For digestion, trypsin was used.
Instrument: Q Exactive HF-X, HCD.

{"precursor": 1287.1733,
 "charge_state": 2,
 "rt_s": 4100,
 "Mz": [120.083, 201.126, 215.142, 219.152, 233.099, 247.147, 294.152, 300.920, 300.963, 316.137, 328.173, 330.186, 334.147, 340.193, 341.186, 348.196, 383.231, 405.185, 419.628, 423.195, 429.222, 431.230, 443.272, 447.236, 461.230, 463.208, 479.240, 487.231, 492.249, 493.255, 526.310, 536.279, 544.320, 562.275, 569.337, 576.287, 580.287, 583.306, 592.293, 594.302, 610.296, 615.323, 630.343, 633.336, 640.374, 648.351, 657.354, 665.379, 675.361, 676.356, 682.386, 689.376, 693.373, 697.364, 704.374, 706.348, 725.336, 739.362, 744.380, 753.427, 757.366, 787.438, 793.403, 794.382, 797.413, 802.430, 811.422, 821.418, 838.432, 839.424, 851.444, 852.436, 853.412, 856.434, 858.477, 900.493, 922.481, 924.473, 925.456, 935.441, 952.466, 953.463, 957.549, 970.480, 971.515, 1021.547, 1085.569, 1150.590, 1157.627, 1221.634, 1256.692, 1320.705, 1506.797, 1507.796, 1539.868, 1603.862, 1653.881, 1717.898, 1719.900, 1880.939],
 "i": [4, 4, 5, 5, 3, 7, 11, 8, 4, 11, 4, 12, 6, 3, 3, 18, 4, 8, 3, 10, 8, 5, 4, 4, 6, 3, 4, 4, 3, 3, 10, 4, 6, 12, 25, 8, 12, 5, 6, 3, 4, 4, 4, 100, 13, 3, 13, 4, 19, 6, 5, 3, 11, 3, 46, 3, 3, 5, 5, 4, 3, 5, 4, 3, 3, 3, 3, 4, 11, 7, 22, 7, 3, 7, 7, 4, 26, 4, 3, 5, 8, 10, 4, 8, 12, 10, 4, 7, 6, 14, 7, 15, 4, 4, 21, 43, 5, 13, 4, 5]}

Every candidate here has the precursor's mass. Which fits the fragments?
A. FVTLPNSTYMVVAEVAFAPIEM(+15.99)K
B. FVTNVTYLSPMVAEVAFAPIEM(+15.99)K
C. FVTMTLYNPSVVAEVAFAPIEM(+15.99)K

Select C (FVTMTLYNPSVVAEVAFAPIEM(+15.99)K). Ion matches (b and y): 13 for A, 13 for B and 22 for C.

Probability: 0.99
What each peak is:
- 294.152: y2 +M(+15.99)K
- 423.195: y3 +E
- 536.279: y4 +I
- 633.336: y5 +P
- 704.374: y6 +A
- 851.444: y7 +F
- 922.481: y8 +A
- 1021.547: y9 +V
- 1150.590: y10 +E
- 1221.634: y11 +A
- 1320.705: y12 +V
- 1506.797: y14 +SV
- 1603.862: y15 +P
- 802.430: y15++
- 1717.898: y16 +N
- 247.147: b2 +FV
- 348.196: b3 +T
- 479.240: b4 +M
- 580.287: b5 +T
- 693.373: b6 +L
- 856.434: b7 +Y
- 970.480: b8 +N
- 405.185: y3-H2O
- 569.337: y5-CH4SO
- 615.323: y5-H2O
- 640.374: y6-CH4SO
- 858.477: y8-CH4SO
- 957.549: y9-CH4SO
- 1157.627: y11-CH4SO
- 1539.868: y15-CH4SO
- 330.186: b3-H2O
- 461.230: b4-H2O
- 562.275: b5-H2O
- 675.361: b6-H2O
- 838.432: b7-H2O
- 952.466: b8-H2O
- 953.463: b8-NH3
- 219.152: a2
- 665.379: a6
- 201.126: internal VT
- 215.142: internal TL
- 233.099: internal TM
- 316.137: internal TMT-H2O
- 334.147: internal TMT
- 340.193: internal PIE
- 383.231: internal PSVV
- 487.231: internal PIEM(+15.99)
- 492.249: internal TLYN
- 120.083: imm(F)
- 1507.796: y14 isotope